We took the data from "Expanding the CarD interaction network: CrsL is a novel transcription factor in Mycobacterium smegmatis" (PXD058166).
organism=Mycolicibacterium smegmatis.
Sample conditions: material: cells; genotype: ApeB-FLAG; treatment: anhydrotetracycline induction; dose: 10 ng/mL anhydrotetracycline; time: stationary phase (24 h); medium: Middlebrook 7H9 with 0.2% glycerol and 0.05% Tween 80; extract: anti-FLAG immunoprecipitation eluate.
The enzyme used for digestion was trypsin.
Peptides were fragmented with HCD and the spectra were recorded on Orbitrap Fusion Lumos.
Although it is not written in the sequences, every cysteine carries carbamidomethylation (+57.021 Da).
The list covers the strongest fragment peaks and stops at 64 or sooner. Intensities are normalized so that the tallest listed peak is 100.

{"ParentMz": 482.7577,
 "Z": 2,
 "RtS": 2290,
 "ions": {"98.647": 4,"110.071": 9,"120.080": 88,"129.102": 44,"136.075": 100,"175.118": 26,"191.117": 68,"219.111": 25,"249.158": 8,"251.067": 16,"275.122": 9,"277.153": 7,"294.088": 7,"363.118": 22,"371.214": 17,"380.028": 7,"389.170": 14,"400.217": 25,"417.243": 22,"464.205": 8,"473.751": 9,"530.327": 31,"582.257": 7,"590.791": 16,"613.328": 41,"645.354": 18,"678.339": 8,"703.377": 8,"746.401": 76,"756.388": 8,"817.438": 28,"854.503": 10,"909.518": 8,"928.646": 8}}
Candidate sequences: {"FATDLLER": "secure"}
Mods: none
Elemental formula: C43H69N11O14
Error: -1.8 ppm
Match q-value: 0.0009
Species: Mycolicibacterium smegmatis
Measured neutral mass: 963.501 Da
Assignments: 120.080 = imm F; 746.401 = y6; 191.117 = a2; 530.327 = y4; 817.438 = y7; 175.118 = y1; 219.111 = b2; 400.217 = y3-NH3; 417.243 = y3; 645.354 = y5; 473.751 = parent-H2O++